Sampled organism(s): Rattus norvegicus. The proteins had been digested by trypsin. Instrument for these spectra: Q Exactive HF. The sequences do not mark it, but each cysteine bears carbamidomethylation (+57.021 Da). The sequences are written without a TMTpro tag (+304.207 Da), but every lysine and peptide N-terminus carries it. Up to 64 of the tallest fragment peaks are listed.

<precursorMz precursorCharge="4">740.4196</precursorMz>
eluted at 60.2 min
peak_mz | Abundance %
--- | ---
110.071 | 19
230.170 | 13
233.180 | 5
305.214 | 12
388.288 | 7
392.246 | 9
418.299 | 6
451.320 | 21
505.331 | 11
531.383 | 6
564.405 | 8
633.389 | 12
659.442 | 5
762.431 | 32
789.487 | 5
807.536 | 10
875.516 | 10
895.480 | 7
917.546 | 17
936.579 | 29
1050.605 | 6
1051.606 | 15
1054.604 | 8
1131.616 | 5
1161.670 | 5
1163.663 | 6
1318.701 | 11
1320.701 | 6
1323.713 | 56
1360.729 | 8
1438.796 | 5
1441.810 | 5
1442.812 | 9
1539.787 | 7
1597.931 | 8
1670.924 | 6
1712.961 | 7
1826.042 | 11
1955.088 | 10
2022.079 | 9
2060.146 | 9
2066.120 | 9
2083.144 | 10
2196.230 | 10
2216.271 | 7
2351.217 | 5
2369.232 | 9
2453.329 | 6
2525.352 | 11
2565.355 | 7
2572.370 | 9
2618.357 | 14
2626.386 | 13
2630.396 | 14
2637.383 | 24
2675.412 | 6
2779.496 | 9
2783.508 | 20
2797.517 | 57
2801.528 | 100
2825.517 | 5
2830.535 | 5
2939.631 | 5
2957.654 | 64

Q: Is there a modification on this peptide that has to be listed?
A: No, none.

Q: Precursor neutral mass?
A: Taking the proton mass 1.00728 off the m/z and then multiplying by 4 gives 2957.649 Da.

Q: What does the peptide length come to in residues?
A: It has 17 residues.

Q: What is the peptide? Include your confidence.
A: SIQEIQELDKDDESLRK (confidence 0.98)

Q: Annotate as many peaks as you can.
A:
  451.32 y1 +K
  807.54 y4 +SLR
  936.58 y5 +E
  1051.61 y6 +D
  392.25 b1 +S
  505.33 b2 +I
  633.39 b3 +Q
  762.43 b4 +E
  875.52 b5 +I
  1360.73 b9
  2066.12 y12-18
  305.21 intact tag

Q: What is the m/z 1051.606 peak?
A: Ion y6 is the peak at m/z 1051.606: the last 6 residues (DESLRK), charge 1+.

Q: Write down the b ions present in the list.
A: b1, b2, b3, b4, b5 and b9.